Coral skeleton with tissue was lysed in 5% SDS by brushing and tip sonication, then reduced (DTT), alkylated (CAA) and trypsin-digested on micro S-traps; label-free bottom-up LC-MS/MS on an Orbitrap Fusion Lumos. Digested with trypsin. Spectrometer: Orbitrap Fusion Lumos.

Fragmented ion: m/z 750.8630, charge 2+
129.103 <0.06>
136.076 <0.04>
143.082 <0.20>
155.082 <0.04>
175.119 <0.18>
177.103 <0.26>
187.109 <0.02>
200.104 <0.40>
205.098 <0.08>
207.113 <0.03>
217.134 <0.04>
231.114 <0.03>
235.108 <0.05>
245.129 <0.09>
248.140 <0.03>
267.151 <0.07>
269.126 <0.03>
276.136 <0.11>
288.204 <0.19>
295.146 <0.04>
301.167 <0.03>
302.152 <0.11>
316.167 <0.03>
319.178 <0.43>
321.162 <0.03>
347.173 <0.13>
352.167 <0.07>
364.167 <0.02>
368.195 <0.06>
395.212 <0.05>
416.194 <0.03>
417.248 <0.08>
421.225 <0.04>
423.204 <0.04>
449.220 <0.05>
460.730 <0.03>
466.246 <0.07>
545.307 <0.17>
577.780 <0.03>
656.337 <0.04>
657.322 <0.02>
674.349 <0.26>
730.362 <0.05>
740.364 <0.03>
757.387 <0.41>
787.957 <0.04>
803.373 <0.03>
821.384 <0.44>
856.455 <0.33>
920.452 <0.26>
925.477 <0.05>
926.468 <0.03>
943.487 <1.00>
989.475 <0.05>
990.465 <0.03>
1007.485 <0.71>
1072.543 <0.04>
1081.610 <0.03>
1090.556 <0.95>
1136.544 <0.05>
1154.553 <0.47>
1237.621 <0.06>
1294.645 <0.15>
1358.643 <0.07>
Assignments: {"175.12": "y1+", "288.20": "y2+", "417.25": "y3+", "545.31": "y4+", "674.35": "y5+", "821.38": "y6+", "920.45": "y7+", "460.73": "y7++", "1007.49": "y8+", "1154.55": "y9+", "577.78": "y9++", "1358.64": "y11+", "143.08": "b2+", "200.10": "b3+", "347.17": "b4+", "656.34": "y5-H2O+", "657.32": "y5-NH3+", "757.39": "y6-CH4SO+", "803.37": "y6-H2O+", "856.46": "y7-CH4SO+", "943.49": "y8-CH4SO+", "989.48": "y8-H2O+", "990.47": "y8-NH3+", "1090.56": "y9-CH4SO+", "1136.54": "y9-H2O+", "1237.62": "y10-CH4SO+", "1294.65": "y11-CH4SO+", "319.18": "a4+", "177.10": "internal GF-CO", "187.11": "internal SV", "205.10": "internal GF", "207.11": "internal FS-CO", "235.11": "internal FS", "267.15": "internal FF-CO", "276.14": "internal AGF", "295.15": "internal FF", "352.17": "internal GFF", "423.20": "internal AGFF"}
Peptide candidates:
* AAGFFSVM(+15.99)EQEIR (confidence 0.99)
Mods: oxidation on M8 | Chemical formula: C66H101N17O21S | Calculated mass: 1499.7079 Da | Mass error: +2.4 ppm | Intensity explained: 87%